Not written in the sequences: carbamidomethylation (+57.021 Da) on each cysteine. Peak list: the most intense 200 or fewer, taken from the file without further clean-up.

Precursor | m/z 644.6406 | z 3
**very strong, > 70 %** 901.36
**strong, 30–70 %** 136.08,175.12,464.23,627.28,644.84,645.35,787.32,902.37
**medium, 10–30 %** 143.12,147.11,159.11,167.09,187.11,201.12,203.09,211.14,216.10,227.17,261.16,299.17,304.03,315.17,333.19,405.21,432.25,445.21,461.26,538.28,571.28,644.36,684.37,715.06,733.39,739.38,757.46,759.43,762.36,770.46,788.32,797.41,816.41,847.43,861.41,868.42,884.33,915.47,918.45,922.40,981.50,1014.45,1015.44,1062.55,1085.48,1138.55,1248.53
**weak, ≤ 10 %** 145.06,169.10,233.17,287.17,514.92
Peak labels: 175.12 [y(1)], 333.19 [y(3)], 167.09 [y(3)++], 464.23 [y(4)], 627.28 [y(5)], 787.32 [y(6)], 901.36 [y(7)], 1014.45 [y(8)], 1085.48 [y(9)], 1248.53 [y(10)], 145.06 [b(2)], 216.10 [b(3)], 315.17 [b(4)], 571.28 [b(7)], 684.37 [b(8)], 847.43 [b(9)], 918.45 [b(10)], 884.33 [y(7)-NH3], 287.17 [a(4)], 299.17 [internal VAQ], 405.21 [internal GLYA], 136.08 [Imm-Y], 788.32 [y(6) iso1], 902.37 [y(7) iso1]
Match: SGAVAQGLYAINCYMGTR
Match confidence: 0.99
Mods: only the fixed ones
Elemental formula: C82H130N24O26S2
Calculated mass: 1930.9030 Da
Precursor mass error: -1.5 ppm
Source protein: Adenylyl-sulfate reductase subunit alpha (aprA, A0A9E4N5I0)
Location: 49-66
Measured neutral mass: 1930.900 Da

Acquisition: Metaproteomic study of gill tissue from the lucinid clam Loripes orbiculatus collected in intertidal seagrass meadows at two sites, characterising the sulfur-oxidizing symbiont and a novel intracellular Shewanella symbiont. Twenty specimens (10 per site) were analysed. Sample details: organism: Loripes orbiculatus with symbionts (Candidatus Thiodiazotropha taylori, Shewanella sp.); material: gill tissue; setting: intertidal seagrass sediment. The enzyme used for digestion was trypsin. The instrument was Q Exactive HF, and the fragmentation method was HCD.